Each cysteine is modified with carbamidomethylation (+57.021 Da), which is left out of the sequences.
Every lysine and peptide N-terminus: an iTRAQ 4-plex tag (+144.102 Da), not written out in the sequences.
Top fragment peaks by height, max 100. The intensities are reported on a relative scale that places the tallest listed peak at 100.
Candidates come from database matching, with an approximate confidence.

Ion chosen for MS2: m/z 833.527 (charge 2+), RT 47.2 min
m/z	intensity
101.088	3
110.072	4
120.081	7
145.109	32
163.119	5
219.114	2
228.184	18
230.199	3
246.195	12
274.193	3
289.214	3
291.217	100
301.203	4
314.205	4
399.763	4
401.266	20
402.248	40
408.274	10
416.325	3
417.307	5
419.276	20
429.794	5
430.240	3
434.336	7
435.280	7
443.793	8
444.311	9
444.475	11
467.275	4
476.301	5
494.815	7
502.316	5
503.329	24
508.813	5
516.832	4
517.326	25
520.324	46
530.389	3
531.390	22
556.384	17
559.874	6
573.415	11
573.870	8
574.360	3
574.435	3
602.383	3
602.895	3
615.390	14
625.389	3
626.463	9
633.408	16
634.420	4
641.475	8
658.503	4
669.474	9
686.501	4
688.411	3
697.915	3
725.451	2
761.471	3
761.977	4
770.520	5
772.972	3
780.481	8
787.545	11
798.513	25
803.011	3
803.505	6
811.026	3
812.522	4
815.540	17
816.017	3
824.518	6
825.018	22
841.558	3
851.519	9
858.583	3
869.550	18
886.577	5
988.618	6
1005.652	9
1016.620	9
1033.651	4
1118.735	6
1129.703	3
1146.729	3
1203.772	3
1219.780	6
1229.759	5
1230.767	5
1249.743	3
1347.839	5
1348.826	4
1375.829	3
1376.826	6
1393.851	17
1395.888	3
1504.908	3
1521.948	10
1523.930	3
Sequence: KRLEAFLTQK 99%
PTMs: only the fixed ones
Chemical formula: C68[13C]9H132N19[15N]3O18
Cleavages seen: 9 of 9
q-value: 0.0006
Peak assignments: 291.217 y1, 419.276 y2, 520.324 y3, 633.408 y4, 780.481 y5, 851.519 y6, 1249.743 y9, 417.307 b1, 573.415 b2, 686.501 b3, 815.540 b4, 886.577 b5, 443.793 b5++, 1033.651 b6, 517.326 b6++, 1146.729 b7, 573.870 b7++, 1375.829 b9, 688.411 b9++, 274.193 y1-NH3, 401.266 y2-H2O, 402.248 y2-NH3, 502.316 y3-H2O, 615.390 y4-H2O, 556.384 b2-NH3, 669.474 b3-NH3, 798.513 b4-NH3, 869.550 b5-NH3, 435.280 b5-NH3++, 1016.620 b6-NH3, 508.813 b6-NH3++, 1129.703 b7-NH3, 1229.759 b8-H2O, 1230.767 b8-NH3, 658.503 a3, 787.545 a4, 858.583 a5, 1005.652 a6, 1118.735 a7, 1347.839 a9, 824.518 precursor-H2O++, 825.018 precursor-NH3++, 219.114 internal-AF, 120.081 imm(F), 145.109 intact tag

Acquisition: Biological source: Homo sapiens. Sample conditions: strain: HCT116; material: cells; health: colorectal cancer; itraq mix: metastatic clone (116, 117) vs non-metastatic parent clone (114, 115). Protease for the digest: trypsin. Mass spectrometer used: LTQ Orbitrap Velos.